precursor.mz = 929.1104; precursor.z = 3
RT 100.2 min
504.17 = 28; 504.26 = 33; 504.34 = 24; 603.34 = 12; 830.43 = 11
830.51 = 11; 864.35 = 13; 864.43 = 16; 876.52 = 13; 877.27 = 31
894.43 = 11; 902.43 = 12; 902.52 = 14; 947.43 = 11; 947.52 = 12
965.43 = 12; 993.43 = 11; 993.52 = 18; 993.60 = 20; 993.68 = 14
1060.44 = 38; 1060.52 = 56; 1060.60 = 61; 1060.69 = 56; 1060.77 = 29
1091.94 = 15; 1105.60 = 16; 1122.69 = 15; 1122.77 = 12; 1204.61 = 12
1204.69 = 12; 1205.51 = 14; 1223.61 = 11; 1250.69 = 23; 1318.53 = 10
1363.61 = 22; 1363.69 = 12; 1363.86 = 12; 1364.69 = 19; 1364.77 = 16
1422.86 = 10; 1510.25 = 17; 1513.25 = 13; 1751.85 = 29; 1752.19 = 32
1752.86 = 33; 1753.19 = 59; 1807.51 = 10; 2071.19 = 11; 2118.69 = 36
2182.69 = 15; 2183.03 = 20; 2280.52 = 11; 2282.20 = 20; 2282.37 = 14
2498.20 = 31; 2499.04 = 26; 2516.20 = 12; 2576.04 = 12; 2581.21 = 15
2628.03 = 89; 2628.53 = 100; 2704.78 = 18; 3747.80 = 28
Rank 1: (cam)-VLAEC(cam)YATIGEVGNEEYNLVNWGK (tentative)
Precursor neutral mass: 2784.309 Da
Interpreted peaks: 1060.60 b9-H2O; 504.26 y4; 1363.61 b12; 993.60 y8; 2183.03 b19; 2282.20 b20; 1105.60 y9-NH3; 864.43 b7; 1091.94 b19 2+; 1122.69 y9; 947.52 b8-H2O; 2516.20 y22; 603.34 y5; 902.43 y16-NH3 2+ or y16-H2O 2+; 965.43 b8; 830.51 y7; 1422.86 y12

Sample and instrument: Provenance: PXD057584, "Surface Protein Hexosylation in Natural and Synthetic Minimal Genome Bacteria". Species listed for the study: Mycoplasmoides genitalium G37 and Mycoplasma mycoides subsp. capri str. GM12. The study tests whether the surface protein hexosylation system, which uses hexoses cleaved from exogenous oligosaccharides, is conserved in minimal-genome mycoplasmas, including the synthetic minimal bacterium JCVI-Syn3A. Membrane-enriched proteins were digested and analysed by LC-MS/MS to find hexosylated peptides and sites. Sample details: strain: JCVI-Syn3A; material: membrane-enriched cell fraction; genotype: synthetic minimal genome; medium: SP4 medium with 3 mg/mL maltose; time: stationary phase; extract: trypsin/Lys-C digest, C18 cleanup. The protein sample was treated with trypsin for digestion. The data come from LTQ Orbitrap Velos Pro. Low-resolution MS/MS; allow 0.5 m/z on fragment masses.